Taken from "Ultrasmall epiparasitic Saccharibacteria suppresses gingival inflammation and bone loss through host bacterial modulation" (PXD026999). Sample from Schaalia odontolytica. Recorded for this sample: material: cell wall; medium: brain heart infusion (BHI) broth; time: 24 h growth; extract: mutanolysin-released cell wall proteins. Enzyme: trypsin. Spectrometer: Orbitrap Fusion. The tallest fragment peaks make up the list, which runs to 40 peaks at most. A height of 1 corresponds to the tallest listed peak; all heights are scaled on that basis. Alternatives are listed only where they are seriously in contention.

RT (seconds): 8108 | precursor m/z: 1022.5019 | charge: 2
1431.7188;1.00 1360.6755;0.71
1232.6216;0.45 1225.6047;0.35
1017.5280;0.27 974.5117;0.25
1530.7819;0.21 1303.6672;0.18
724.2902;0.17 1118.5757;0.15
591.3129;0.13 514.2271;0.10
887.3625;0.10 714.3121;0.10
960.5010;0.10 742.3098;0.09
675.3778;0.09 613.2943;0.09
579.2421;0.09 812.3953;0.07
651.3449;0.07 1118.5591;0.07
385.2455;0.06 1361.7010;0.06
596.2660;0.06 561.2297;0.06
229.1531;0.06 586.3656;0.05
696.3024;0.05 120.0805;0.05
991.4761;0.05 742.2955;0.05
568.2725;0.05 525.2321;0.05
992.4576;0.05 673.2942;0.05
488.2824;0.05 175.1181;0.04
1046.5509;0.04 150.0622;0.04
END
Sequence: AAENQVAGANTGGLDQTASLR
Posterior probability: 0.99
Elemental formula: C82H138N28O33 | Share of listed intensity explained: 61% | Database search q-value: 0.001 | Measured neutral mass: 2042.989 Da | Order not shown by the fragments: A1-Q5, G13-D15, Q16-L20
Peak labels: 1431.7188 y15, 1360.6755 y14, 1232.6216 y12, 1017.5280 y10, 1530.7819 y16, 1303.6672 y13, 1118.5757 y11, 514.2271 b5, 960.5010 y9, 675.3778 y6, 613.2943 b6, 812.3953 b9, 596.2660 b6-NH3, 175.1181 y1